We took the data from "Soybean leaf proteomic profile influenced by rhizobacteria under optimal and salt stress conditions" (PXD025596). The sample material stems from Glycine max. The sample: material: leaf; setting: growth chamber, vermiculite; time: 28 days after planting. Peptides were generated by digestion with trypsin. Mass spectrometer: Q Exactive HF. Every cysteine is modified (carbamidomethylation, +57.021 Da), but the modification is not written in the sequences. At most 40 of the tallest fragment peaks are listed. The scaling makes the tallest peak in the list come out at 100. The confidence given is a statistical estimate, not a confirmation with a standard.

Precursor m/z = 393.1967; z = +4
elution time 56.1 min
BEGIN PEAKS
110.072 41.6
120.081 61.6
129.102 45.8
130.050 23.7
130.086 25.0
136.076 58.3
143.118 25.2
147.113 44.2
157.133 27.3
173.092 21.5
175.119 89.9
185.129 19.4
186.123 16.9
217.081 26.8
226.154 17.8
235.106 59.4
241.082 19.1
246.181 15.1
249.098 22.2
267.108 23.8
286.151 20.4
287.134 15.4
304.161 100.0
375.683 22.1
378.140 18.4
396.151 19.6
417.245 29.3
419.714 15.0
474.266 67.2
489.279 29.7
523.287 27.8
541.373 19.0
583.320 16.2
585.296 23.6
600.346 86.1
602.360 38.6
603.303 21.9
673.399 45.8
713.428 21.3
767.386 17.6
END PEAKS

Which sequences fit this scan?
KPHFEQAEEGLER
Reliability: 99%

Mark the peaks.
304.161 [y2]; 175.119 [y1]; 474.266 [y4]; 120.081 [immonium F]; 110.072 [immonium H]; 417.245 [y3]; 585.296 [y5-H2O]; 375.683 [b6-NH3 2+]; 603.303 [y5]; 286.151 [y2-H2O]; 226.154 [b2]; 767.386 [b6]; 287.134 [y2-NH3]; 419.714 [b7 2+]

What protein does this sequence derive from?
glutathione transferase (GSTU3, Q9FQF3), residues 125 to 137; it is shared, with other genes numbering 1.

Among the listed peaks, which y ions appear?
y1, y2, y3, y4 and y5.

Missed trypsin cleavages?
Zero.